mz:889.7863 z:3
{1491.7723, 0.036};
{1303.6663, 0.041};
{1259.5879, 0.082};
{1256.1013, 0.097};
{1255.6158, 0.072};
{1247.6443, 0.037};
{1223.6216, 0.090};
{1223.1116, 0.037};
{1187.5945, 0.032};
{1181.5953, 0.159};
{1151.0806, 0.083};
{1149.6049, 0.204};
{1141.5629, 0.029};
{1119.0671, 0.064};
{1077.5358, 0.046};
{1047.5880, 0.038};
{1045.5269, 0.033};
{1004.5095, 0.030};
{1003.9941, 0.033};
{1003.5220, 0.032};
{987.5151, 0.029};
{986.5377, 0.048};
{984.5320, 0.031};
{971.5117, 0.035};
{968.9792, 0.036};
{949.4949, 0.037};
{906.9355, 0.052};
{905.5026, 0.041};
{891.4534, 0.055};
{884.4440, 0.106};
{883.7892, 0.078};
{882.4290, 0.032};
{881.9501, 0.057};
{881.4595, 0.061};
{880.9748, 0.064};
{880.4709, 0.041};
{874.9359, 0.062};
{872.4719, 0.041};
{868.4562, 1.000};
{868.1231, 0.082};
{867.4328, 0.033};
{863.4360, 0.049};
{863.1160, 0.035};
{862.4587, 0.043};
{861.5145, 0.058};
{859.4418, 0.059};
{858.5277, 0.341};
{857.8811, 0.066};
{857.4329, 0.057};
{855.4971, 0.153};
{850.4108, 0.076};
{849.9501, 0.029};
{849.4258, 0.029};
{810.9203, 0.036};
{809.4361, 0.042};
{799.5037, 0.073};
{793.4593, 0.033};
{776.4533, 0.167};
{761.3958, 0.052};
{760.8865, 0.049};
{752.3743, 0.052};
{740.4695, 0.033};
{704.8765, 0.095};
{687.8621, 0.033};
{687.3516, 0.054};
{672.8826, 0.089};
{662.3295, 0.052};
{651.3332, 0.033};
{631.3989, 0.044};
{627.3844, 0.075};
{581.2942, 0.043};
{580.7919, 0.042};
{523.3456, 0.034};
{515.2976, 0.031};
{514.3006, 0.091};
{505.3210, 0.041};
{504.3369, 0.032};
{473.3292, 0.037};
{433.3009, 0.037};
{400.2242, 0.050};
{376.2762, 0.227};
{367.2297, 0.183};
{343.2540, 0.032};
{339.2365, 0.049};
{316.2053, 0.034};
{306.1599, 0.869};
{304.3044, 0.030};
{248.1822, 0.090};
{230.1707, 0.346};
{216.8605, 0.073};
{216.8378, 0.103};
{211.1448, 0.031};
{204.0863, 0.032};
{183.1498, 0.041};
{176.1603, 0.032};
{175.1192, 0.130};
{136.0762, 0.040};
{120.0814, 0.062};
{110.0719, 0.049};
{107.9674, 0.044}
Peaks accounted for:
imm(H) 110.0719
imm(F) 120.0814
y1 175.1192
intact tag 230.1707
y2 306.1599
a1 339.2365
b1 367.2297
b2 514.3006
b3 627.3844
y5 662.3295
y9-CH4SO^2 672.8826
y9^2 704.8765
b4 740.4695
b5 855.4971
parent-CH4SO^3 868.4562
y12-CH4SO^2 874.9359
parent-H2O^3 883.7892
y12^2 906.9355
b6 984.5320
b12^2 1003.5220
y15-CH4SO^2 1045.5269
y15^2 1077.5358
y16-CH4SO^2 1119.0671
y16^2 1151.0806
b15^2 1181.5953
b8 1259.5879
Sequence: (+229.16)-HFILDEC(+57.02)DK(+229.16)M(+15.99)LEQLDMR
Posterior probability: 0.99
PTMs: a TMT 6/10/11-plex tag on the N-terminus, carbamidomethylation on C7, a TMT 6/10/11-plex tag on K9 and oxidation on M10 | Molecular formula: C109[13C]8H189N27[15N]2O35S3 | Precursor mass error: +3.7 ppm | Explained intensity: 49% | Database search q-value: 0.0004 | Observed mass: 2666.337 Da

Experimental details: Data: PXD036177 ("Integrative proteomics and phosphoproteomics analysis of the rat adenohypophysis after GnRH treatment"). The sample comes from Rattus norvegicus. Recorded for this sample: material: adenohypophysis; multiplexed conditions: negative control and GnRH (gonadorelin) treated. The peptides come from proteins digested with trypsin. Mass spectrometer: Q Exactive HF. Fragmentation method: HCD.